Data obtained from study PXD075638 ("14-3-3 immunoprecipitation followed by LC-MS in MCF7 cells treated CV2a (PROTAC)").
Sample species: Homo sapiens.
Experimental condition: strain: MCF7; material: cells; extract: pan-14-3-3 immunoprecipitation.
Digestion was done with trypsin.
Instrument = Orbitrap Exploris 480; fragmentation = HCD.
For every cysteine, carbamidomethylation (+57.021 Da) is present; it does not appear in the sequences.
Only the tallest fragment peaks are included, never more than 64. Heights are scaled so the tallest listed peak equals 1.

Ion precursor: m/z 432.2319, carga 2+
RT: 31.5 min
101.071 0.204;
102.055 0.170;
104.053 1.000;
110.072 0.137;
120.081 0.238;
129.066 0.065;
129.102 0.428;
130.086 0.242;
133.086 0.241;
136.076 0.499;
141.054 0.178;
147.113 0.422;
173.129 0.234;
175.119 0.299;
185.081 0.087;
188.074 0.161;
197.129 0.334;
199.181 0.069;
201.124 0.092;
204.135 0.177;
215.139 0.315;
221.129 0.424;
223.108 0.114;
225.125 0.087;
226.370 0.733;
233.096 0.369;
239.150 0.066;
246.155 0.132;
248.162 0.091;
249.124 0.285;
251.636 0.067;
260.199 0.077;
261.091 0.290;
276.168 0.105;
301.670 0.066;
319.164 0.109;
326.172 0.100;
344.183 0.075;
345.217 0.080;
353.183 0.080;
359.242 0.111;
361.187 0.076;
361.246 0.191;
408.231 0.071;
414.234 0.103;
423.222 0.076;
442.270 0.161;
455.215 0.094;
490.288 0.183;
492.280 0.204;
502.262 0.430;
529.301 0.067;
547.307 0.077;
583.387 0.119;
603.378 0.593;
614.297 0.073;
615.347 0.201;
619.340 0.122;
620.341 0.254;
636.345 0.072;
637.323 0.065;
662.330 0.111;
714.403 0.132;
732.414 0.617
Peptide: MELETIK
P(correct): 0.99
Modified residues: none
Monoisotopic mass: 862.4470 Da
Precursor error: +2.6 ppm
Backbone bonds with an ion: 6 of 6
From protein: Nuclear distribution protein nudE homolog 1 (NDE1, Q9NXR1)
Observed mass: 862.449 Da
Order not fixed by the main ion series: none
Fragment annotation:
147.113,y1
260.199,y2
361.246,y3
490.288,y4
603.378,y5
732.414,y6
261.091,b2
129.102,y1-H2O
130.086,y1-NH3
714.403,y6-H2O
233.096,a2
423.222,parent-H2O 2+
326.172,int(LET-H2O)
344.183,int(LET)
102.055,imm E
104.053,imm M